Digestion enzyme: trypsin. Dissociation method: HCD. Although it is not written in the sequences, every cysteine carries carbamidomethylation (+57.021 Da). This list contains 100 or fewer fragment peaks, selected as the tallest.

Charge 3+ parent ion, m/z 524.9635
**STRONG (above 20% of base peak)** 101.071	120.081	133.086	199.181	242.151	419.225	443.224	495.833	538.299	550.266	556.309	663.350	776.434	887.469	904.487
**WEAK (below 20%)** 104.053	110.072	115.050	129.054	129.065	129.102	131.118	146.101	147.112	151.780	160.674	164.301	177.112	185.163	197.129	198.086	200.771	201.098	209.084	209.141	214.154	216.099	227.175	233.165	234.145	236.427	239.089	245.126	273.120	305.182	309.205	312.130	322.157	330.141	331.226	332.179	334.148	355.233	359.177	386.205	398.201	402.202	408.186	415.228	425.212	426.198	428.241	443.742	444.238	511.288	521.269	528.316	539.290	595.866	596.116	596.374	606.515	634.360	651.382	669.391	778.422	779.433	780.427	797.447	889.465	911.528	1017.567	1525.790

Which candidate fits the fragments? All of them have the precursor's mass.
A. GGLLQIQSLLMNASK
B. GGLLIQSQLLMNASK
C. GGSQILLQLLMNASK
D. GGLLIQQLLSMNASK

C, which is GGSQILLQLLMNASK. Matching b and y ions: 10 for A, 12 for B, 16 for C and 6 for D.

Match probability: 0.99
Peak annotations: 101.071 Imm-Q; 104.053 Imm-M; 115.050 b2; 129.102 y1-H2O; 147.112 y1; 198.086 int SQ-H2O; 199.181 int IL-CO; 214.154 int QI-CO; 216.099 int SQ; 227.175 int IL; 234.145 y2; 242.151 int QI; 273.120 int GSQ; 305.182 y3; 312.130 b4-H2O; 330.141 b4; 332.179 y6 2+; 355.233 int QIL; 359.177 int LMN; 386.205 int GSQI; 402.202 y4-NH3; 415.228 a5; 419.225 y4; 425.212 b5-H2O; 426.198 b5-NH3; 443.224 b5; 443.742 y8-H2O 2+; 444.238 y8-NH3 2+; 528.316 a6; 538.299 b6-H2O; 550.266 y5; 556.309 b6; 651.382 b7-H2O; 663.350 y6; 669.391 b7; 776.434 y7; 779.433 b8-H2O; 780.427 b8-NH3; 797.447 b8; 887.469 y8-NH3; 904.487 y8; 1017.567 y9